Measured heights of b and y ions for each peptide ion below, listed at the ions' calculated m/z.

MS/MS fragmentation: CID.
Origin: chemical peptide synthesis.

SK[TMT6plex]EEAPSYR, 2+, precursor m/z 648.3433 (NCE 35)
338.18;4 [y2]
425.21;2 [y3]
426.20;1 [y7++]
436.24;1 [b6++]
445.30;12 [b2]
479.76;2 [b7++]
522.27;22 [y4]
561.29;4 [b8++]
574.34;32 [b3]
593.30;100 [y5]
604.83;15 [y8++]
703.38;90 [b4]
722.35;31 [y6]
774.42;57 [b5]
851.39;11 [y7]
871.47;2 [b6]
958.50;8 [b7]
1121.57;15 [b8]

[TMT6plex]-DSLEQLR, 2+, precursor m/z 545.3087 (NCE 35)
175.12;21 [y1]
288.20;5 [y2]
345.20;45 [b1]
416.26;60 [y3]
432.23;36 [b2]
658.39;12 [y5]
674.36;100 [b4]
745.42;72 [y6]
802.41;91 [b5]
915.50;42 [b6]

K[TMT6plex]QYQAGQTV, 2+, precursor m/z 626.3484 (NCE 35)
219.13;5 [y2]
347.19;2 [y3]
389.23;2 [b4++]
404.21;3 [y4]
424.75;7 [b5++]
453.26;4 [b6++]
475.25;10 [y5]
486.32;13 [b2]
517.29;58 [b7++]
567.81;100 [b8++]
603.31;8 [y6]
649.39;7 [b3]
766.37;9 [y7]
777.45;21 [b4]
848.48;18 [b5]
905.50;6 [b6]
1033.56;12 [b7]

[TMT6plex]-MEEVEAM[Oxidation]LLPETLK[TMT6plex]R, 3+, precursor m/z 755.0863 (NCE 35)
373.76;25 [y4++]
486.81;75 [y6++]
972.60;100 [y6]
1045.07;25 [b14++]

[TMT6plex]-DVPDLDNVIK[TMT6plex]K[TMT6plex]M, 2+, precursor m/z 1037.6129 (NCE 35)
345.20;23 [b1]
444.27;21 [b2]
507.32;8 [y2]
541.32;2 [b3]
595.89;30 [y6++]
653.40;2 [y7++]
656.35;37 [b4]
709.94;34 [y8++]
767.46;5 [y9++]
769.43;4 [b5]
784.46;7 [b10++]
815.98;41 [y10++]
864.57;29 [y3]
865.52;100 [y11++]
884.46;55 [b6]
963.09;26 [b11++]
977.66;17 [y4]
998.50;8 [b7]
1076.73;6 [y5]
1097.57;10 [b8]
1190.77;62 [y6]
1210.65;10 [b9]
1305.80;10 [y7]
1418.88;34 [y8]
1533.91;3 [y9]
1567.91;5 [b10]
1630.96;38 [y10]
1730.03;7 [y11]

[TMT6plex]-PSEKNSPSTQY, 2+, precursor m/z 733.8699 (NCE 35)
310.14;6 [y2]
393.22;4 [b5++]
411.19;6 [y3]
414.26;11 [b2]
436.74;4 [b6++]
462.72;2 [y8++]
485.26;4 [b7++]
498.22;2 [y4]
528.78;7 [b8++]
543.30;3 [b3]
570.76;14 [y10++]
579.30;14 [b9++]
595.27;61 [y5]
643.33;100 [b10++]
671.39;27 [b4]
682.30;12 [y6]
785.44;29 [b5]
796.35;3 [y7]
872.47;92 [b6]
969.52;4 [b7]
1056.55;21 [b8]
1140.52;2 [y10]
1157.60;26 [b9]

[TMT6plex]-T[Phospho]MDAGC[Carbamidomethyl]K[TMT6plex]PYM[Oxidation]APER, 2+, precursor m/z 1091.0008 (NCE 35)
401.21;7 [y3]
411.18;7 [b1]
472.25;10 [y4]
542.22;3 [b2]
619.29;6 [y5]
657.25;67 [b3]
700.33;2 [b8++]
727.36;1 [y10++]
728.29;14 [b4]
762.88;81 [y11++]
781.86;2 [b9++]
785.31;6 [b5]
820.39;10 [y12++]
855.38;4 [b10++]
879.40;42 [y7]
885.91;67 [y13++]
890.90;3 [b11++]
939.42;2 [b12++]
945.34;10 [b6]
1003.95;8 [b13++]
1236.66;8 [y8]
1302.60;18 [b7]
1396.69;6 [y9]
1453.71;15 [y10]
1524.75;100 [y11]
1639.78;9 [y12]
1709.75;3 [b10]
1770.82;16 [y13]
1780.79;7 [b11]

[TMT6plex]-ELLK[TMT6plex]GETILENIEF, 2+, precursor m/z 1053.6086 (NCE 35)
359.21;4 [b1]
472.30;2 [b2]
522.26;2 [y4]
585.38;6 [b3]
615.38;9 [b7++]
651.30;2 [y5]
671.92;9 [b8++]
728.46;20 [b9++]
761.42;2 [y11++]
764.38;6 [y6]
792.98;22 [b10++]
817.96;6 [y12++]
850.01;100 [b11++]
874.51;30 [y13++]
877.47;4 [y7]
906.55;56 [b12++]
942.64;9 [b4]
971.07;63 [b13++]
978.51;20 [y8]
999.66;6 [b5]
1128.70;6 [b6]
1229.75;6 [b7]
1342.83;19 [b8]
1455.92;6 [b9]
1521.84;4 [y11]
1584.96;6 [b10]

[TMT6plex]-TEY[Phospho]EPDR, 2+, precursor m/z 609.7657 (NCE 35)
175.12;23 [y1]
290.15;2 [y2]
331.22;8 [b1]
380.14;2 [y5++]
387.20;61 [y3]
444.66;1 [y6++]
460.26;25 [b2]
516.24;7 [y4]
703.29;10 [b3]
759.27;23 [y5]
832.33;84 [b4]
888.31;8 [y6]
929.39;3 [b5]
1044.41;100 [b6]

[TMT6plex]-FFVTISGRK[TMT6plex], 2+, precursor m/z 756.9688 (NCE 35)
376.28;73 [y1]
377.24;78 [b1]
445.78;2 [y6++]
495.32;4 [y7++]
524.31;85 [b2]
532.38;3 [y2]
568.85;24 [y8++]
589.40;15 [y3]
623.38;54 [b3]
676.43;48 [y4]
724.42;100 [b4]
789.51;30 [y5]
837.51;25 [b5]
890.56;99 [y6]
924.54;21 [b6]
981.56;6 [b7]
989.63;69 [y7]
1136.70;89 [y8]
1137.66;79 [b8]

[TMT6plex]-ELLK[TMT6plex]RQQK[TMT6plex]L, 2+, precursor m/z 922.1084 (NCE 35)
359.21;9 [b1]
472.30;9 [b2]
489.36;7 [y2]
549.87;2 [b5++]
585.38;5 [b3]
613.90;3 [b6++]
617.42;6 [y3]
629.92;3 [y6++]
677.93;18 [b7++]
686.46;13 [y7++]
743.01;100 [y8++]
745.48;15 [y4]
856.56;81 [b8++]
901.58;36 [y5]
942.64;7 [b4]
1098.74;10 [b5]
1226.80;5 [b6]
1258.84;10 [y6]
1354.86;10 [b7]
1371.92;11 [y7]
1485.00;5 [y8]

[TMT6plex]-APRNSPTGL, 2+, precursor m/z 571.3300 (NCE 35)
301.21;48 [b1]
334.71;16 [b4++]
378.22;24 [b5++]
387.22;32 [y4]
398.26;4 [b2]
426.75;4 [b6++]
474.26;12 [y5]
477.27;36 [b7++]
505.78;60 [b8++]
554.36;36 [b3]
668.40;8 [b4]
755.44;8 [b5]
841.45;100 [y8]

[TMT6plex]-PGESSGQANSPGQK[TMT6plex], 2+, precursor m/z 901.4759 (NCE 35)
376.28;24 [y1]
384.24;4 [b2]
504.33;7 [y2]
513.29;30 [b3]
529.79;2 [y8++]
561.36;9 [y3]
600.32;15 [b4]
601.82;11 [y10++]
658.41;100 [y4]
687.35;13 [b5]
709.86;4 [y12++]
744.37;19 [b6]
745.44;48 [y5]
859.48;44 [y6]
872.43;41 [b7]
930.52;17 [y7]
943.47;28 [b8]
1057.51;39 [b9]
1058.58;26 [y8]
1115.60;19 [y9]
1144.54;48 [b10]
1202.63;13 [y10]
1241.60;4 [b11]
1289.66;26 [y11]
1298.62;6 [b12]
1418.71;2 [y12]
1426.68;19 [b13]
1475.73;4 [y13]